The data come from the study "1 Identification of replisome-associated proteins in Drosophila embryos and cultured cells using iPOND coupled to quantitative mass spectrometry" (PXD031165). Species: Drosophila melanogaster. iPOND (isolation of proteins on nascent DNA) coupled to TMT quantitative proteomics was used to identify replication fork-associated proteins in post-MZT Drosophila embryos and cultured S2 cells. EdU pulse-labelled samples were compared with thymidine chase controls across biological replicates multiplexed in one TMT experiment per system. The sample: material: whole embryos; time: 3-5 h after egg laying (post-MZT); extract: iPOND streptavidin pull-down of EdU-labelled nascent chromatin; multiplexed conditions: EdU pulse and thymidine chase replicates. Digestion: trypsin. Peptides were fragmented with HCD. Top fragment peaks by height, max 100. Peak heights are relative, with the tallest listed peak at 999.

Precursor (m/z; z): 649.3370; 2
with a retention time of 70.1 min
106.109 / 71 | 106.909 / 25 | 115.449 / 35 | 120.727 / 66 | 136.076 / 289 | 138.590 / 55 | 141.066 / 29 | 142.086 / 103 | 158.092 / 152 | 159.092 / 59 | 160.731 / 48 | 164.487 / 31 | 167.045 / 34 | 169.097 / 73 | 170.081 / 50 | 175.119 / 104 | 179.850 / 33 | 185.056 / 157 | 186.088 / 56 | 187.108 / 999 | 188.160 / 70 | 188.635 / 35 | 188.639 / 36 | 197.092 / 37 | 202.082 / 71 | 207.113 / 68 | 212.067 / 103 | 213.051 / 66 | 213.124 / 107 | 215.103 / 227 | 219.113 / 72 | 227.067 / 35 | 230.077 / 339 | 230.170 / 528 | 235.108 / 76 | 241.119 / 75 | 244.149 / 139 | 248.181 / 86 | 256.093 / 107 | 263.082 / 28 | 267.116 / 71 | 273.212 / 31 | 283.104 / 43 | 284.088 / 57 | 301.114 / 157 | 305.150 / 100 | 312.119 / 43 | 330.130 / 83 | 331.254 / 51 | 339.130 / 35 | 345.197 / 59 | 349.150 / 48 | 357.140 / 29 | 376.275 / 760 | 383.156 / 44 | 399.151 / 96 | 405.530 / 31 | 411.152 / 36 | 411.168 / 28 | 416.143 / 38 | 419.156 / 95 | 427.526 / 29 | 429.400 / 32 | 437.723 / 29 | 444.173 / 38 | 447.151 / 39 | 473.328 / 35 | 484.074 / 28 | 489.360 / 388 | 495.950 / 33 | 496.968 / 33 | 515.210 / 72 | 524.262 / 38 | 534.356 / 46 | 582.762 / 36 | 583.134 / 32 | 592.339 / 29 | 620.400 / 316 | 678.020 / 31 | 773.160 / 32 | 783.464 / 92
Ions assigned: 376.275 y1+ +K(tmt), 489.360 y2+ +I, 620.400 y3+ +M, 783.464 y4+ +Y, 215.103 b2+ +DV, 330.130 b3+ +D, 444.173 b4+ +N, 515.210 b5+ +A, 197.092 b2-H2O+, 312.119 b3-H2O+, 187.108 a2+, 158.092 internal NA-CO, 186.088 internal NA, 202.082 internal DN-CO, 207.113 internal AY-CO, 230.077 internal DN, 235.108 internal AY, 301.114 internal DNA, 349.150 internal NAY, 136.076 immonium Y, 230.170 intact tag
Sequences that fit:
1) DVDNAYMIK(tmt) [almost certain, 99%]
Molecular formula: C54[13C]4H93N12[15N]O18S
Calculated mass: 1296.6587 Da
Mass error: +0.6 ppm
Intensity explained: 60%
Bond coverage: 7 of 8
Protein match: Keratin, type II cytoskeletal 2 epidermal (KRT2, P35908)
Neutral mass: 1296.659 Da